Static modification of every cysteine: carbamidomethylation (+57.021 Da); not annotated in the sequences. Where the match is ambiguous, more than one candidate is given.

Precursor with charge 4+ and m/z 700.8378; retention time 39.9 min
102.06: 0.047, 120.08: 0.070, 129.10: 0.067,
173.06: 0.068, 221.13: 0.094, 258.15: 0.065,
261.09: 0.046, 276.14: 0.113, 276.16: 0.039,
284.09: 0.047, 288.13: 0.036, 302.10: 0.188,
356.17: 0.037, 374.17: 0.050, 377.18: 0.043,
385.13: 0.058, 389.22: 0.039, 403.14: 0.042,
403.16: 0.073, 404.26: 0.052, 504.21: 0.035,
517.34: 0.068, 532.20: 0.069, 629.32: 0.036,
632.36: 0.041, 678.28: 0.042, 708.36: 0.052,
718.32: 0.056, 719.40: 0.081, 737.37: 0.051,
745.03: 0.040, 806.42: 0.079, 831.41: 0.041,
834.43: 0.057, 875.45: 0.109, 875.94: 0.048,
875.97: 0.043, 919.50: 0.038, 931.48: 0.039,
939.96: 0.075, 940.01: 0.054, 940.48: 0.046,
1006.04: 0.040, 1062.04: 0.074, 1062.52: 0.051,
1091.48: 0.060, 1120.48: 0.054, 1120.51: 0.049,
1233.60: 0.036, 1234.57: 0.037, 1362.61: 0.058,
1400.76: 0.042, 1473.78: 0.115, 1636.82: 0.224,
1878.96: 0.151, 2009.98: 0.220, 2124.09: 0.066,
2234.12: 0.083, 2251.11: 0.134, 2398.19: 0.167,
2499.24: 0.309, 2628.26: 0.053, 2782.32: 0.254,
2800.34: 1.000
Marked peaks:
2800.34: precursor
2499.24: y21
1636.82: y14
2009.98: y17
302.10: b3
2398.19: y20
1878.96: y16
2251.11: y19
1473.78: y13
875.45: y15++
2234.12: y19-NH3
719.40: y6
806.42: y7
939.96: y16++
1062.04: y18++
120.08: F immonium
532.20: b5-H2O
517.34: y4
173.06: b2
258.15: y2-H2O
385.13: b4-H2O
2628.26: y22
708.36: y18+++
737.37: y13++
374.17: int LME
284.09: b3-H2O
377.18: int TFQ
678.28: b6
632.36: y5
389.22: int FQL
931.48: y16-NH3++
919.50: y8
356.17: int LME-H2O
Call: DGETFQLMELYGREPDLSSDIKEK
Confidence: 0.99
Modified residues: none
Molecular formula: C121H190N30O44S
Calculated mass: 2799.3273 Da
Error: -1.9 ppm
Backbone bonds with an ion: 15 of 23
Precursor neutral mass: 2799.322 Da

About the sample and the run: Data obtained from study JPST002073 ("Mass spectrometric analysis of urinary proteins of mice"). Biological source: Mus musculus. The study identifies urinary proteins that rise when proximal tubular endocytic uptake via megalin is lost. Urine from conditional megalin knockout mice was compared with control mice, and urine from cilastatin-treated C57BL/6J mice with vehicle-treated mice, with four mice per group and two injections per sample. The sample: material: urine. For digestion, trypsin was used. Acquisition instrument: TripleTOF 5600.